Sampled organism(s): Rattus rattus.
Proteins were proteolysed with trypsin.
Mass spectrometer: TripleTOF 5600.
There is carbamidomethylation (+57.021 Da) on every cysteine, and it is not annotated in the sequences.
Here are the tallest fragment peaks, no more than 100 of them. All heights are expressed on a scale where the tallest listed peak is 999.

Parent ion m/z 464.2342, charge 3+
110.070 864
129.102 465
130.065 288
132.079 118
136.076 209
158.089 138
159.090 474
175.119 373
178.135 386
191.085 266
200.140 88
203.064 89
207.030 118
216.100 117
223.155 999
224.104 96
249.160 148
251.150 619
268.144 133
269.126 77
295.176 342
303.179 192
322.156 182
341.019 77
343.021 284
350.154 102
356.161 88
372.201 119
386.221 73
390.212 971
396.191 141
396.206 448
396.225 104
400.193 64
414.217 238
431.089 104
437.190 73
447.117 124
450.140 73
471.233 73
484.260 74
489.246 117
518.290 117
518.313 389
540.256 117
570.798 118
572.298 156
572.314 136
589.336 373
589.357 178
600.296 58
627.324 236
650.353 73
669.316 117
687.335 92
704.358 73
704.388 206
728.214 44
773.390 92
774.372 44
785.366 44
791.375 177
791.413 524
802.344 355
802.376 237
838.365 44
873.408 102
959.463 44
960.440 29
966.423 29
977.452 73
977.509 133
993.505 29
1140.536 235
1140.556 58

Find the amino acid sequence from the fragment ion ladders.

The precursor appears at m/z 464.2342 with charge 3+; its neutral mass is 1389.681 Da.

y series, reading in from the C-terminus, initial value water plus a proton (19.018):
y1 175.119: +156.101 = R
y2 303.179: +128.060 = Q
y3 390.212: +87.033 = S
y4 518.313: +128.101 = K
y5 589.336: +71.023 = A
y6 704.358: +115.022 = D
y ion 1140.536: +436.178 = unidentified residues
Delta (MH+ - last y): 250.15 = a gap, perhaps H + L/I

From the N-terminus, the b series, with one proton (1.007) as its origin:
b2 251.150: +250.143 = a gap, perhaps H + L/I
b3 414.217: +163.067 = Y
b4 600.296: +186.079 = W
b5 687.335: +87.039 = S
b6 802.344: +115.009 = D

So far the sequence reads [250.143 Da]YWSDAKSQR, with masses in place of the unread parts.

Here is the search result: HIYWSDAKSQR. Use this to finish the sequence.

The gap of 250.143 is HI, calculated 250.143.
Calculated mass 1389.679 Da; observed 1389.681 Da.

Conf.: almost certain
Marked peaks:
175.119  y1
303.179  y2
390.212  y3
518.313  y4
589.336  y5
295.176  y5^2
704.358  y6
791.413  y7
396.206  y7^2
489.246  y8^2
1140.536  y9
627.324  y10^2
251.150  b2
414.217  b3
600.296  b4
687.335  b5
802.344  b6
437.190  b7^2
372.201  y3-18
572.314  y5-17
773.390  y7-18
774.372  y7-17
959.463  y8-18
960.440  y8-17
669.316  b5-18
223.155  a2
386.221  a3
572.298  a4
200.140  internal AK
216.100  internal SQ
322.156  internal YW-28
350.154  internal YW
110.070  immonium H
136.076  immonium Y
159.090  immonium W